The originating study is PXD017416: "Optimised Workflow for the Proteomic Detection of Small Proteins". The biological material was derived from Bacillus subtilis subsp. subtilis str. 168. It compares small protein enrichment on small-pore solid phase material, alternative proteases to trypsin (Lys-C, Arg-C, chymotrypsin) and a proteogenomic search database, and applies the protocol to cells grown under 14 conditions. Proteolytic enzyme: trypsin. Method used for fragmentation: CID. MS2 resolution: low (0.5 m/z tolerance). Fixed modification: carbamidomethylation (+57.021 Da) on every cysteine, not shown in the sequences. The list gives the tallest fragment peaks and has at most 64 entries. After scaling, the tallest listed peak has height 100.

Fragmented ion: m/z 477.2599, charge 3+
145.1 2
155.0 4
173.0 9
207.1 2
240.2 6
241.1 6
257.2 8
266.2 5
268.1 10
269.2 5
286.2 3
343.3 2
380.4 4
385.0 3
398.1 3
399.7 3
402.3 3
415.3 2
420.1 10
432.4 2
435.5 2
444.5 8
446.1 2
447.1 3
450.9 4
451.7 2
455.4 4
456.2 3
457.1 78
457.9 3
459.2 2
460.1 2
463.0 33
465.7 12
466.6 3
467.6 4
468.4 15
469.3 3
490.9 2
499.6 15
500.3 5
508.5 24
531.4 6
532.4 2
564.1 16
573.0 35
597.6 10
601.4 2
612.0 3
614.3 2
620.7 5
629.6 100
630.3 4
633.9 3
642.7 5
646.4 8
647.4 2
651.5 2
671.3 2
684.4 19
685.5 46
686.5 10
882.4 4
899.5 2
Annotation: 145.1 a1, 173.0 b1, 268.1 b2-H2O, 380.4 y6++, 402.3 y3, 420.1 y10+++, 444.5 y7++, 499.6 y8-H2O++, 508.5 y8++, 531.4 y4, 532.4 y4 M+1, 564.1 y9-H2O++ or b9++, 573.0 y9++, 629.6 y10++, 646.4 y5, 647.4 y5 M+1, 899.5 b7
Sequence: (+43.01)-ELEQKLDEVRK
How sure: 80%
Other candidates: something else 20%